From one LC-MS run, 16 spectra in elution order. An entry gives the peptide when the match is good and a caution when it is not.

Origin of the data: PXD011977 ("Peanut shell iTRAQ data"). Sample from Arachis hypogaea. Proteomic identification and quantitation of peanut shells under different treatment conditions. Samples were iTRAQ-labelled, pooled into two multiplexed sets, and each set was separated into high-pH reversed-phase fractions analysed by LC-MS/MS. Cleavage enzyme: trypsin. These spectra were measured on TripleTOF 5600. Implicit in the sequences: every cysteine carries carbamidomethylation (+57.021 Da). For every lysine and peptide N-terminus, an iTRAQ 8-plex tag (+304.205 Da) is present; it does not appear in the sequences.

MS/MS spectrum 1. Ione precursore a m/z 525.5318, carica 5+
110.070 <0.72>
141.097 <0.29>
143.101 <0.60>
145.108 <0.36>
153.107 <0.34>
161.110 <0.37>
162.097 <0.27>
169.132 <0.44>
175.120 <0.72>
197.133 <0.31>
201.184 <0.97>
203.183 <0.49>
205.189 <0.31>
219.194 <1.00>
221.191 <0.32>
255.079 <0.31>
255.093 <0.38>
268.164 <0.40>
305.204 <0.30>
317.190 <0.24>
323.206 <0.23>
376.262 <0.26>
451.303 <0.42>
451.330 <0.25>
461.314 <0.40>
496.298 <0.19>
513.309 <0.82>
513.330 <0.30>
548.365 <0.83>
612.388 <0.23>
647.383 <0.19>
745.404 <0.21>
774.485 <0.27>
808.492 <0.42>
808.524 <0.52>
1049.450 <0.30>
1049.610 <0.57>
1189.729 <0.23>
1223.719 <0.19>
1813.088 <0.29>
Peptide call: RQPAKPPKPVVPVAAR
Estimated confidence: 0.90
Elemental formula: C99[13C]21H207N34[15N]3O27
Precursor neutral mass: 2622.623 Da
Order not shown by the fragments: Q2-K5, P6-K8, P9-V10, P12-V13
Annotated peaks:
- y1, 175.120
- int(PVA), 268.164
- y3, 317.190
- b1, 461.314
- y5-17, 496.298
- y5, 513.309
- y6, 612.388
- y8, 808.492
- b5, 1189.729
- y9-17, 1223.719

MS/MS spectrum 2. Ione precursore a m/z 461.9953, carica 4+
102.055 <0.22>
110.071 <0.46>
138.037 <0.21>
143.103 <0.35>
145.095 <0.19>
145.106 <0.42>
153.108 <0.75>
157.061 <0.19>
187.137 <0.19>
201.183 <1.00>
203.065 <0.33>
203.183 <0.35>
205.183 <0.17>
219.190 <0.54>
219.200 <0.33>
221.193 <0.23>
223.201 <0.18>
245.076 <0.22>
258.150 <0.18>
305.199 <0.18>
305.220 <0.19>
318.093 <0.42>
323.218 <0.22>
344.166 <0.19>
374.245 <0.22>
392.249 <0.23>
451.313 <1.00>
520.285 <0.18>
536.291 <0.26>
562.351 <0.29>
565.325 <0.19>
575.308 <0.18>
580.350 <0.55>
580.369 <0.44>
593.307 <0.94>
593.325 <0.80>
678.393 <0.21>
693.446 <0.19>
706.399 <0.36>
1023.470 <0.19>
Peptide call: SSGGLSDDEIEK
Estimated confidence: 0.99
Elemental formula: C63[13C]14H129N19[15N]2O30
Precursor neutral mass: 1843.952 Da
Order not shown by the fragments: S2-G3, S6-D8
Annotated peaks:
- immonium E, 102.055
- int(SDD), 318.093
- b1, 392.249
- y1, 451.313
- b3, 536.291
- y2-18, 562.351
- a4, 565.325
- b4-18, 575.308
- y2, 580.369
- b4, 593.325
- y3, 693.446
- b5, 706.399
- b8, 1023.470

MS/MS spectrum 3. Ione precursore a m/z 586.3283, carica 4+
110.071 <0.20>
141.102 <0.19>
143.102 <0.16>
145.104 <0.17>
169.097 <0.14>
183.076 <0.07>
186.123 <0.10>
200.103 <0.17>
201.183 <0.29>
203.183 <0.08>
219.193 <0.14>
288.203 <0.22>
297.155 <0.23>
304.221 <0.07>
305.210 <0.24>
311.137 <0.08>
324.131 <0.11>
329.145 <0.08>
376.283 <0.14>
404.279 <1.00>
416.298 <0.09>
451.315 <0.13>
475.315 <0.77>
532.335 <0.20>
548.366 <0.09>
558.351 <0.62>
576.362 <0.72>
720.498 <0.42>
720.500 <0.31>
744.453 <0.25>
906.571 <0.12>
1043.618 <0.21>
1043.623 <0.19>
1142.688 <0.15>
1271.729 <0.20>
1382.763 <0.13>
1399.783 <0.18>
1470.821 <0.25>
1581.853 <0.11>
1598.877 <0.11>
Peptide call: VATPAQAQEVHADLRK
Estimated confidence: 0.99
Elemental formula: C88[13C]14H172N30[15N]2O30
Precursor neutral mass: 2341.284 Da
Order not shown by the fragments: P4-A5, A12-D13, L14-R15
Annotated peaks:
- immonium H, 110.071
- int(PA-28), 141.102
- int(PA), 169.097
- int(AQ), 200.103
- int(PAQ), 297.155
- cleaved tag, 305.210
- int(AQE-18), 311.137
- int(HAD), 324.131
- int(AQE), 329.145
- a1, 376.283
- b1, 404.279
- y1, 451.315
- b2, 475.315
- a3, 548.366
- b3-18, 558.351
- b3, 576.362
- y3, 720.500
- b5, 744.453
- y5, 906.571
- y6, 1043.623
- y7, 1142.688
- y8, 1271.729
- y9-17, 1382.763
- y9, 1399.783
- y10, 1470.821
- y11-17, 1581.853
- y11, 1598.877

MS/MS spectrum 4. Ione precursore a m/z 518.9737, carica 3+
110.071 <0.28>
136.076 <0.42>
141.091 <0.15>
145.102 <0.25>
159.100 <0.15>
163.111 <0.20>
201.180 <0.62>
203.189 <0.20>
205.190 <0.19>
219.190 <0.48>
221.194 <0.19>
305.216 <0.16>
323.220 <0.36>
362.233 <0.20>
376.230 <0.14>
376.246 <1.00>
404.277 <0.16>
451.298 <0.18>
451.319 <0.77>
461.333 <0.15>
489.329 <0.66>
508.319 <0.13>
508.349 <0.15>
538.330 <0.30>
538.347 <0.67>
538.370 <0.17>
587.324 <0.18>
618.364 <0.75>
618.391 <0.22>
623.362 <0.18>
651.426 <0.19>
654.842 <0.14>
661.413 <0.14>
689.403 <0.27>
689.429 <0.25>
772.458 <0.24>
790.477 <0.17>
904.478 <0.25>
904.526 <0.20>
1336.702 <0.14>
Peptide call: ALEATNLSK
Estimated confidence: 0.99
Elemental formula: C54[13C]14H119N17[15N]2O21
Precursor neutral mass: 1553.899 Da
Order not shown by the fragments: none
Annotated peaks:
- cleaved tag, 305.216
- b1, 376.246
- y1, 451.319
- a2, 461.333
- b2, 489.329
- y2, 538.347
- b3, 618.364
- y3, 651.426
- a4, 661.413
- b4, 689.403
- b5-18, 772.458
- b5, 790.477
- b6, 904.526

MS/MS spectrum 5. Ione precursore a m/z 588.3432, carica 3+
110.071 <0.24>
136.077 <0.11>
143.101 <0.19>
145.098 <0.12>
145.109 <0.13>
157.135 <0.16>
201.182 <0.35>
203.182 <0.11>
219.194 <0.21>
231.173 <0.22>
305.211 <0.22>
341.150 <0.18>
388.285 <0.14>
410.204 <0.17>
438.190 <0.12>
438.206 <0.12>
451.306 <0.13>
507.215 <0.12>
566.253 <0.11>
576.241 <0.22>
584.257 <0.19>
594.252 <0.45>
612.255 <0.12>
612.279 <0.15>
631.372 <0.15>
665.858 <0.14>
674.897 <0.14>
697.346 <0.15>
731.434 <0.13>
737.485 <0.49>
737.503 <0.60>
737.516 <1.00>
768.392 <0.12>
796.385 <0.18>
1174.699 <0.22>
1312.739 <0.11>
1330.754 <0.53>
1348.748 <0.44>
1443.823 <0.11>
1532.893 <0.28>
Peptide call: KPPGGESSIALV
Estimated confidence: 0.99
Elemental formula: C65[13C]14H135N19[15N]2O23
Precursor neutral mass: 1762.008 Da
Order not shown by the fragments: P2-E6, L11-V12
Annotated peaks:
- y2, 231.173
- cleaved tag, 305.211
- int(PGGE), 341.150
- int(PPGGE), 438.206
- b7^2, 631.372
- b8^2, 674.897
- b9^2, 731.434
- b1, 737.516
- b6, 1174.699
- b8-18, 1330.754
- b8, 1348.748
- b9-18, 1443.823
- b10, 1532.893

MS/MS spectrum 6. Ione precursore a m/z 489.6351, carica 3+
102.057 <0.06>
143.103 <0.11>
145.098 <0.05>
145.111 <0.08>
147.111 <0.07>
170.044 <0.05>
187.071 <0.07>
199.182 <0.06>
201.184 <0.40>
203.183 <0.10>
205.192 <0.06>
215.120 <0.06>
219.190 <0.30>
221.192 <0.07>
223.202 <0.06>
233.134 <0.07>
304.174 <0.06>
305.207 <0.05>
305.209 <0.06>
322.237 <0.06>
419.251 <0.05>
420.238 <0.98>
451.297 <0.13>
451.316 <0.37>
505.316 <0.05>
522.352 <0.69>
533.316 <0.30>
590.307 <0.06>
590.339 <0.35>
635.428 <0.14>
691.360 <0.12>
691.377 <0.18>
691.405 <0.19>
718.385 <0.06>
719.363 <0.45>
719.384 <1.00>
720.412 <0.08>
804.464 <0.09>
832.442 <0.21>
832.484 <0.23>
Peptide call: DIGELIAK
Estimated confidence: 0.99
Elemental formula: C52[13C]14H115N15[15N]2O19
Precursor neutral mass: 1465.883 Da
Order not shown by the fragments: none
Annotated peaks:
- immonium E, 102.057
- int(GE), 187.071
- cleaved tag, 305.209
- b1, 420.238
- y1, 451.316
- a2, 505.316
- y2, 522.352
- b2, 533.316
- b3, 590.339
- y3, 635.428
- b4, 719.384

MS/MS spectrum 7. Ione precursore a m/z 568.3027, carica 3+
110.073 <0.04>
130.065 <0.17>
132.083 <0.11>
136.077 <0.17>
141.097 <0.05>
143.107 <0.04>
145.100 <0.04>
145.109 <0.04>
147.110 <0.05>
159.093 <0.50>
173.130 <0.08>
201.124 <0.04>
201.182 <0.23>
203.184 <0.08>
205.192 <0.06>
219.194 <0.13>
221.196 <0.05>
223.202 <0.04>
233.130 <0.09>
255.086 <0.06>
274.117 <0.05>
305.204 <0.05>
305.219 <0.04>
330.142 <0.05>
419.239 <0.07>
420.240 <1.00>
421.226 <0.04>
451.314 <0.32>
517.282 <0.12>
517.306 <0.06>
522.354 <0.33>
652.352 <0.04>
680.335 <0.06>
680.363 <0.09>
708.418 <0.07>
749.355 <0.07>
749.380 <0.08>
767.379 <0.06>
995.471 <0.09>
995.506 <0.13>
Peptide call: DPYSLDWAK
Estimated confidence: 0.99
Elemental formula: C65[13C]14H119N17[15N]2O22
Precursor neutral mass: 1701.886 Da
Order not shown by the fragments: L5-D6
Annotated peaks:
- immonium Y, 136.077
- immonium W, 159.093
- int(SL-28), 173.130
- int(SL), 201.124
- b1, 420.240
- y1, 451.314
- b2, 517.282
- y2, 522.354
- a3, 652.352
- b3, 680.363
- y3, 708.418
- b4-18, 749.380
- b4, 767.379
- b6, 995.506

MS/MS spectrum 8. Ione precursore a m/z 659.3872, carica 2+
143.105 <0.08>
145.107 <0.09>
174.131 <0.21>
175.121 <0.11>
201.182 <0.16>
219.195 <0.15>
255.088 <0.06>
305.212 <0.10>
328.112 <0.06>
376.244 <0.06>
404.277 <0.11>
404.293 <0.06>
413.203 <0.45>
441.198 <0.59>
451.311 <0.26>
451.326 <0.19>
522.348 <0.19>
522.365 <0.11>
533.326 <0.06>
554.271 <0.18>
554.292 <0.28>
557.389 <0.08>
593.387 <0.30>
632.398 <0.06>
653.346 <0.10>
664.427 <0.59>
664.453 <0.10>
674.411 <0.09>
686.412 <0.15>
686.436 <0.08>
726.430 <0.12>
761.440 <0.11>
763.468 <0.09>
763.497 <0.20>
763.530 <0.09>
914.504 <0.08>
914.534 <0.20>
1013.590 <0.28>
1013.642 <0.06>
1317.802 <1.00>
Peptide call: VLDEGIVIR
Estimated confidence: 0.90
Elemental formula: C52[13C]7H104N15[15N]O17
Precursor neutral mass: 1316.760 Da
Order not shown by the fragments: L2-D3, G5-I8
Annotated peaks:
- y1, 175.121
- cleaved tag, 305.212
- b1, 404.277
- y5, 557.389
- b3, 632.398
- y6, 686.412
- b4, 761.440
- y8, 914.534
- prec, 1317.802

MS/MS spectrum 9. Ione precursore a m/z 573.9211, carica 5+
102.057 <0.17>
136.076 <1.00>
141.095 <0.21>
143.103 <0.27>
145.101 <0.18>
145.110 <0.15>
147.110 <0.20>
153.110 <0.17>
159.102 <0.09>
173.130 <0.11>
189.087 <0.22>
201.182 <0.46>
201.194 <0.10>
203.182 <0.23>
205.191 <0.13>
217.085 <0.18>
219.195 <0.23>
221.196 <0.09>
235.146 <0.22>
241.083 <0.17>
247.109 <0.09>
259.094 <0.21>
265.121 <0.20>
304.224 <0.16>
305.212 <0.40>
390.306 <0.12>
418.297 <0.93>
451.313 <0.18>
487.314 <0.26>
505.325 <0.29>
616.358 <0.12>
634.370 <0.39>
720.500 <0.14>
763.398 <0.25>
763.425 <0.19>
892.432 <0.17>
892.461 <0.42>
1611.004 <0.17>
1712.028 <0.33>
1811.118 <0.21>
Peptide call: ISEEEYVTSIKEEIRK
Estimated confidence: 0.99
Elemental formula: C106[13C]21H213N30[15N]3O40
Precursor neutral mass: 2864.569 Da
Order not shown by the fragments: S9-E13
Annotated peaks:
- immonium E, 102.057
- immonium Y, 136.076
- int(TS), 189.087
- int(SE), 217.085
- int(EE-18), 241.083
- int(EE), 259.094
- y2^2, 304.224
- cleaved tag, 305.212
- a1, 390.306
- b1, 418.297
- y1, 451.313
- b2-18, 487.314
- b2, 505.325
- b3-18, 616.358
- b3, 634.370
- y3, 720.500
- b4, 763.425
- b5, 892.461
- y8, 1611.004
- y9, 1712.028
- y10, 1811.118

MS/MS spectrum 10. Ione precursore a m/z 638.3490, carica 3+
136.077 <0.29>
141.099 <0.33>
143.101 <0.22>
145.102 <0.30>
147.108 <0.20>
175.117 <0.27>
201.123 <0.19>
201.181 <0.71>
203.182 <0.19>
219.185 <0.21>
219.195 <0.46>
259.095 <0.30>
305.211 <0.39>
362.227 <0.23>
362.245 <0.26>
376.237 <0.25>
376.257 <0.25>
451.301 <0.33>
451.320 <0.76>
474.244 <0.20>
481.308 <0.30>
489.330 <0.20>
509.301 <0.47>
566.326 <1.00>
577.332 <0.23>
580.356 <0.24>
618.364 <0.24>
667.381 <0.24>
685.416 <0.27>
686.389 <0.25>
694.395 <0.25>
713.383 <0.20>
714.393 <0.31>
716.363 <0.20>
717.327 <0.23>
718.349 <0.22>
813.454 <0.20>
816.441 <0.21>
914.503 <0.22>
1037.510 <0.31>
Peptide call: ANSIISSLENEK
Estimated confidence: 0.90
Elemental formula: C68[13C]14H141N21[15N]2O28
Precursor neutral mass: 1912.025 Da
Order not shown by the fragments: N2-S3, I4-E9
Annotated peaks:
- cleaved tag, 305.211
- b1, 376.257
- y1, 451.320
- b3, 577.332
- y2, 580.356
- y3, 694.395

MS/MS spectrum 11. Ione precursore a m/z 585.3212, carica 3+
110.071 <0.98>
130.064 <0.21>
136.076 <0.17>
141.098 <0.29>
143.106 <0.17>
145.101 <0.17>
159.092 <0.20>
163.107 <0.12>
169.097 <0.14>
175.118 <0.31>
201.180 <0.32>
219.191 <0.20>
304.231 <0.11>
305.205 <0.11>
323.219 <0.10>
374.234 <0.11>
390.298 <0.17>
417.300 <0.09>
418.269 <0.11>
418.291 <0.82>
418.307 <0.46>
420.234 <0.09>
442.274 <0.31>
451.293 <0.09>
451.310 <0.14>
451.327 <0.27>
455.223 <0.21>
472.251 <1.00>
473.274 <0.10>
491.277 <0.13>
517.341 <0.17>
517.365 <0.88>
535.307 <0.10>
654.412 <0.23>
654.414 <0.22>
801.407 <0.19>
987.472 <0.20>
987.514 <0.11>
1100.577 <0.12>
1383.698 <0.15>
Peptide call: LVHLWTLDPAER
Estimated confidence: 0.99
Elemental formula: C74[13C]7H128N21[15N]O21
Precursor neutral mass: 1752.942 Da
Order not shown by the fragments: T6-D8, P9-E11
Annotated peaks:
- immonium H, 110.071
- immonium W, 159.092
- int(PA), 169.097
- y1, 175.118
- a1, 390.298
- b1, 418.291
- y4-17, 455.223
- y4, 472.251
- b2, 517.365
- b3, 654.414
- y7, 801.407
- y8, 987.472
- y9, 1100.577

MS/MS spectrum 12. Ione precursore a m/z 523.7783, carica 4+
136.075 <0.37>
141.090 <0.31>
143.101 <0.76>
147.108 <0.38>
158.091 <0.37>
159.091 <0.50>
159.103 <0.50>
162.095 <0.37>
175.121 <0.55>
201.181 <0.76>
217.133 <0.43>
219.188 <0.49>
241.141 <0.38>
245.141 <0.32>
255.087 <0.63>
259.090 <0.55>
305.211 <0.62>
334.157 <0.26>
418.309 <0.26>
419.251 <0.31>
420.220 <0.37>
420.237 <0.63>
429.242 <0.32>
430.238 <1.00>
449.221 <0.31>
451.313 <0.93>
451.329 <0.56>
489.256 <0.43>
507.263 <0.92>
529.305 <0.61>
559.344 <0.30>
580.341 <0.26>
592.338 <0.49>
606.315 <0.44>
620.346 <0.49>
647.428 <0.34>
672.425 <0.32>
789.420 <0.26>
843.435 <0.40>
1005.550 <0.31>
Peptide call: DSIVATGGPFWQVPTGR
Estimated confidence: 0.99
Elemental formula: C88[13C]7H146N25[15N]O27
Precursor neutral mass: 2091.084 Da
Order not shown by the fragments: V4-G8, P9-F10, W11-Q12, P14-G16
Annotated peaks:
- y1-17, 158.091
- immonium W, 159.091
- y1, 175.121
- cleaved tag, 305.211
- b1, 420.237
- y4, 430.238
- b2-18, 489.256
- b2, 507.263
- y5, 529.305
- a3, 592.338
- b3, 620.346
- y7, 843.435
- b8, 1005.550

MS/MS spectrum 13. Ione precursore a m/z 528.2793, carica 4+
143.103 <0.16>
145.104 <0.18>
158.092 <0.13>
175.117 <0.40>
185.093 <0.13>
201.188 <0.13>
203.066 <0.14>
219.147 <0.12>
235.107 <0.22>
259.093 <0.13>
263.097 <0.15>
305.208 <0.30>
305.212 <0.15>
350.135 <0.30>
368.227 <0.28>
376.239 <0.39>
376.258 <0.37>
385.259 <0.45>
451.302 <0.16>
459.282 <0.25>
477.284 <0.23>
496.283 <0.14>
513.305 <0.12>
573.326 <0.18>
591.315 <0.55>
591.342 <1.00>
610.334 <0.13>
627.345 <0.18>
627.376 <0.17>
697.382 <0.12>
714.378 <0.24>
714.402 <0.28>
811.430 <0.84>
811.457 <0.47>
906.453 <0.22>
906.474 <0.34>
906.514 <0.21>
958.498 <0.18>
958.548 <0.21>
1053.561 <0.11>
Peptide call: ATNISDFVFPSNQPLR
Estimated confidence: 0.99
Elemental formula: C88[13C]7H148N25[15N]O28
Precursor neutral mass: 2109.088 Da
Order not shown by the fragments: I4-D6, P14-L15
Annotated peaks:
- y1-17, 158.092
- y1, 175.117
- int(PS), 185.093
- int(SD), 203.066
- int(DF-28), 235.107
- int(DF), 263.097
- cleaved tag, 305.208
- int(SDF), 350.135
- y3-17, 368.227
- b1, 376.258
- y3, 385.259
- b2-18, 459.282
- b2, 477.284
- y4-17, 496.283
- y4, 513.305
- b3-18, 573.326
- b3, 591.342
- y5-17, 610.334
- y5, 627.345
- y6, 714.378
- y7, 811.430
- b6, 906.474
- y8, 958.498
- b7, 1053.561

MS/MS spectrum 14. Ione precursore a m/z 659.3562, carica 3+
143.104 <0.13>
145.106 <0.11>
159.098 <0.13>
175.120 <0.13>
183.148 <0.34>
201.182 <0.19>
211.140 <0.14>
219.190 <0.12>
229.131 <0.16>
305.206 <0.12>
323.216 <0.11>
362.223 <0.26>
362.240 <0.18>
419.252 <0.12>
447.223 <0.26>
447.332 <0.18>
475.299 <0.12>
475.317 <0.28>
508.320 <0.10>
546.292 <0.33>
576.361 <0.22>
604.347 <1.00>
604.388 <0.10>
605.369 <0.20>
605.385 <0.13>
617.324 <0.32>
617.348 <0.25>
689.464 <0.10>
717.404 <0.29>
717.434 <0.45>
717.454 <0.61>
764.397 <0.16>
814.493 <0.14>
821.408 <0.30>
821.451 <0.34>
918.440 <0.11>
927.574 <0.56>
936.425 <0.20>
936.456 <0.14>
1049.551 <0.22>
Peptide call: GIELPILDGFAVSNAR
Estimated confidence: 0.99
Elemental formula: C82[13C]7H146N23[15N]O26
Precursor neutral mass: 1975.047 Da
Order not shown by the fragments: S13-A15
Annotated peaks:
- y1, 175.120
- int(LP-28), 183.148
- int(LP), 211.140
- y2-17, 229.131
- cleaved tag, 305.206
- b1, 362.240
- y4, 447.223
- a2, 447.332
- b2, 475.317
- y5, 546.292
- a3, 576.361
- b3, 604.347
- y6, 617.348
- b4, 717.454
- y7, 764.397
- b5, 814.493
- y8, 821.408
- y9-18, 918.440
- b6, 927.574
- y9, 936.456
- y10, 1049.551

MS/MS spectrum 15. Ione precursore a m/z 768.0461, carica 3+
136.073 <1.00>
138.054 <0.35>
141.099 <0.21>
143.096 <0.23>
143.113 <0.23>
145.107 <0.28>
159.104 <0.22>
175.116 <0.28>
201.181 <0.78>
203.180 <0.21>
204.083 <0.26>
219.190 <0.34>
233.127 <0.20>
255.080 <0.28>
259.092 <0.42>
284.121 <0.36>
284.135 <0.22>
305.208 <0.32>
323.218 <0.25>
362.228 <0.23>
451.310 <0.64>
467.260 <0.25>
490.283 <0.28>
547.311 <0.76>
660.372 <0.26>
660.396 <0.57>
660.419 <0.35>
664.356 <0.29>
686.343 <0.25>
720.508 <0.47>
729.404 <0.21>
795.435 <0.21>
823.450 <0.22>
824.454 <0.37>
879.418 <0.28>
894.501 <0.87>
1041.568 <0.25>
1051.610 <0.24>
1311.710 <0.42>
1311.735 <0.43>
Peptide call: VCWVGGCFTSDIAAAIDR
Estimated confidence: 0.60
Other contenders: DRGLELEGRATNGVHGCR isolated at M+1, probability 0.15
Another sequence also explains some of the peaks.
Precursor neutral mass: 2301.116 Da
Annotated peaks (top candidate):
- y1, 175.116
- cleaved tag, 305.208
- y7, 729.404

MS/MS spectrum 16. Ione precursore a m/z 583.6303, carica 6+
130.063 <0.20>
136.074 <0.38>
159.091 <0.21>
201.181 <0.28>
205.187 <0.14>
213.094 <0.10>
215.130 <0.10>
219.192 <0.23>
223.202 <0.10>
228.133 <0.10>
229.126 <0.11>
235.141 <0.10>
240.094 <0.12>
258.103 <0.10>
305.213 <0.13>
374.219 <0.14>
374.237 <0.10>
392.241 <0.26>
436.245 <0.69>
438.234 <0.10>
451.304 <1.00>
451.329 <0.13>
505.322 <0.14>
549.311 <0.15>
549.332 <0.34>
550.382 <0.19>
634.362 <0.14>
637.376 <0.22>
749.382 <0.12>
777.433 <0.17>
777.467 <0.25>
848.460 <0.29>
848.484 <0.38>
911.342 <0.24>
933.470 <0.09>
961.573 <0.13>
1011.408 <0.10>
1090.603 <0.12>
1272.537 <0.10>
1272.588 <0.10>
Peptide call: MILDAIEQVGGIYVVTADHGNAEDMVK
Estimated confidence: 0.90
Elemental formula: C139[13C]14H250N38[15N]2O48S2
Precursor neutral mass: 3495.738 Da
Order not shown by the fragments: L3-D4, Q8-M25
Annotated peaks:
- immonium Y, 136.074
- int(GGI), 228.133
- cleaved tag, 305.213
- b1, 436.245
- y1, 451.329
- b2, 549.332
- y2, 550.382
- b4, 777.433
- b5, 848.484
- b6, 961.573
- b7, 1090.603